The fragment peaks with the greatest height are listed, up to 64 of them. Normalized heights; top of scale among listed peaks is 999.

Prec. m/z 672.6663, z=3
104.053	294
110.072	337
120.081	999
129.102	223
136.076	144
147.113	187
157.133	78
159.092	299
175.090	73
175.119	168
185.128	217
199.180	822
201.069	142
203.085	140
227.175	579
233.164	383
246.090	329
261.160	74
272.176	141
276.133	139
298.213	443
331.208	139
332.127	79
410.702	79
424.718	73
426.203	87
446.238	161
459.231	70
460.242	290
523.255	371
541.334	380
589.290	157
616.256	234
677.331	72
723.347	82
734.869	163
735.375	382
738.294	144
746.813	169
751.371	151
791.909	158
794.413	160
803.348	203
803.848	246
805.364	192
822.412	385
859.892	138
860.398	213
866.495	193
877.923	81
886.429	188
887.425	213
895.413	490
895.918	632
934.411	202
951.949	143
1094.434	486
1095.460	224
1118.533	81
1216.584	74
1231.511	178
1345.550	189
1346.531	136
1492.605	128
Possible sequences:
* ILALLFNHC[Carbamidomethyl]ESEEEGVR (confidence 0.99)
Modified residues: carbamidomethylation on C9
Molecular formula: C87H138N24O29S
Calculated monoisotopic mass: 2014.9782 Da
Mass error: -0.6 ppm
Observed mass: 2014.977 Da
Interpreted peaks:
imm(F) 120.081
a2+ 199.180
y15++ isotope 895.918
b2+ 227.175
y15++ 895.413
y9+ 1094.434
b3+ 298.213
internal LF-CO 233.164
imm(H) 110.072
y13++ isotope 803.848
y10++ 616.256
internal LA 185.128
y14++ isotope 860.398
y13++ 803.348
y8+ 934.411
y7+ 805.364
y11+ 1345.550
y10+ 1231.511
y12++ 746.813
y1+ 175.119
y5+ 589.290
y12-NH3++ 738.294
y16++ 951.949
y3+ 331.208
y14++ 859.892
y12+ 1492.605
internal LA-CO 157.133
internal LF 261.160

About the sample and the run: Digest: trypsin. Source instrument: Q Exactive.